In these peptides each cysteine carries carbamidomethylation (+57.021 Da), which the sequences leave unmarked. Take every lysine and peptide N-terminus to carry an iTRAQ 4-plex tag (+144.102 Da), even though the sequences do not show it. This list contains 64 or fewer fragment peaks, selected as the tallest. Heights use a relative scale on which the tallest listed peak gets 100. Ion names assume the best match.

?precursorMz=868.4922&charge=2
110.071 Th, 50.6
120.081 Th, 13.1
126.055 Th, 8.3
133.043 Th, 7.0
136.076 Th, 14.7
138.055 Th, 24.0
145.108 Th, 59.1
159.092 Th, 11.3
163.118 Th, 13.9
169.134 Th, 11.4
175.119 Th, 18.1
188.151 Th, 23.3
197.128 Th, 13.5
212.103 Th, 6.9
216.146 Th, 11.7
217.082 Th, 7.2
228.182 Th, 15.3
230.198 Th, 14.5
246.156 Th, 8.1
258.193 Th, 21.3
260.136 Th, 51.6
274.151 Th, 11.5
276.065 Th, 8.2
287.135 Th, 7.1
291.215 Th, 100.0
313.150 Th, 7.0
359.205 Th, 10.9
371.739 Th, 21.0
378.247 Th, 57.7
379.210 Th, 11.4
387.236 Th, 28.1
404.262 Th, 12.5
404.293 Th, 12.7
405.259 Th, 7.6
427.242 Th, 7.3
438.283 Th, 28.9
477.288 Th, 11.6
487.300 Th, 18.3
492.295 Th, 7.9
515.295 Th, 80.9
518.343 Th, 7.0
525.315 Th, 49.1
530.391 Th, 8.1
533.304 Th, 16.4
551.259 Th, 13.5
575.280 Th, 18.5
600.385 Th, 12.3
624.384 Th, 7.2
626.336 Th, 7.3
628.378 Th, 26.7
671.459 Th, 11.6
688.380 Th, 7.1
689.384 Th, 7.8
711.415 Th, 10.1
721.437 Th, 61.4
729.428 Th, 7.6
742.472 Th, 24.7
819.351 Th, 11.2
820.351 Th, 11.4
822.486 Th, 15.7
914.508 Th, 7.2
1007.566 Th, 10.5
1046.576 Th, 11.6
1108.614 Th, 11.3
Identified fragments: {"y1 +K": 291.215, "y2 +S": 378.247, "y3 +F": 525.315, "y4 +V": 624.384, "y5 +P": 721.437, "y6 +T": 822.486, "y8 +GQ": 1007.566, "y9 +T": 1108.614, "b1 +L": 258.193, "b2 +E": 387.236, "b3 +Q": 515.295, "b4 +L": 628.378, "b5 +T": 729.428, "b7 +GQ": 914.508, "b5-H2O": 711.415, "a1": 230.198, "a3": 487.300, "a4": 600.385, "internal PV-CO": 169.134, "internal PV": 197.128, "internal TGQ": 287.135, "imm. F": 120.081, "cleaved tag": 145.108}
What it could be:
- LEQLTGQTPVFSK	secure, 99%
Formula: C73[13C]6H130N18[15N]2O23
Theoretical neutral mass: 1734.9760 Da
Error: -3.5 ppm
Bond coverage: 11 of 12
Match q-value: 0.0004
Protein match: Large ribosomal subunit protein uL5 (Rpl11, Q9CXW4)
Residues: 40-52
Measured neutral mass: 1734.970 Da
Cleavage: one end was not made by the enzyme
Order not fixed by the main ion series: G6-Q7

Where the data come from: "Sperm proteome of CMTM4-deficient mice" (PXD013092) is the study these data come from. The sample under study is from Mus musculus. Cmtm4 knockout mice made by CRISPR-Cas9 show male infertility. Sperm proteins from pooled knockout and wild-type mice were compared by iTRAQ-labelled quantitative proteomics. Experimental condition: material: sperm; itraq mix: Cmtm4 knockout and wild type. Enzyme: trypsin. What were the spectra measured on? Q Exactive.